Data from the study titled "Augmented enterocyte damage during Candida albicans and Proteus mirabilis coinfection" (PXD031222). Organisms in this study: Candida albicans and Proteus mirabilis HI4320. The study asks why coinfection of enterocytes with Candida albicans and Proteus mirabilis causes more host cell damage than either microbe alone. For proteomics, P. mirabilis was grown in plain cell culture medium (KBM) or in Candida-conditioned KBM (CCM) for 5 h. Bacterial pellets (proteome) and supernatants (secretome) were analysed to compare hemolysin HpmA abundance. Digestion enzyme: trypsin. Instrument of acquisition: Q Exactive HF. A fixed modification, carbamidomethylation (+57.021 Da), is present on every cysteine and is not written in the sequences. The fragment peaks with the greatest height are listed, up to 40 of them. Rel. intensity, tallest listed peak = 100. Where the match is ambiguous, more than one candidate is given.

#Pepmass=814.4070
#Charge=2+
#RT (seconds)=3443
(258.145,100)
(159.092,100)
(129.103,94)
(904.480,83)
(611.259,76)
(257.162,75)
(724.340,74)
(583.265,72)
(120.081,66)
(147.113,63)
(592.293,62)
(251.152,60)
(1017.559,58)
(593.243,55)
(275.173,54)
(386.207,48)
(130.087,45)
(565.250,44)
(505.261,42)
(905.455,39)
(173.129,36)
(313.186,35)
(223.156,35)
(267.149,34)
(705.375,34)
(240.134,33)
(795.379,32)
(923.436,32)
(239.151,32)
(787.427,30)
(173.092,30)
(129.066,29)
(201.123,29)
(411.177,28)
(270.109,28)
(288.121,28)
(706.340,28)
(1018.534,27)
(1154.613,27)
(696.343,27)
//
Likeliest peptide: EASWHLAQLSTEQK, high, 99%
PTMs: none; Monoisotopic mass: 1626.8002 Da; Precursor mass error: -0.5 ppm; Share of listed intensity explained: 83%; Bonds covered: 10 of 13; From protein: Gamma-glutamyl phosphate reductase (proA, B4EUV1); Position in protein: 11-24; Species: Proteus mirabilis; Precursor neutral mass: 1626.799 Da
Explained peaks:
y1+	147.113
y2+	275.173
y4+	505.261
y5+	592.293
y6+	705.375
y8+	904.480
y9+	1017.559
y10+	1154.613
b3+	288.121
b5+	611.259
b6+	724.340
b7+	795.379
b8+	923.436
y1-H2O+	129.103
y1-NH3+	130.087
y2-H2O+	257.162
y2-NH3+	258.145
y3-H2O+	386.207
b3-H2O+	270.109
b5-H2O+	593.243
b6-H2O+	706.340
a2+	173.092
a5+	583.265
a6+	696.343
LS-CO internal	173.129
LS internal	201.123
HL-CO internal	223.156
HL internal	251.152
LAQ internal	313.186
SWH internal	411.177
W immonium	159.092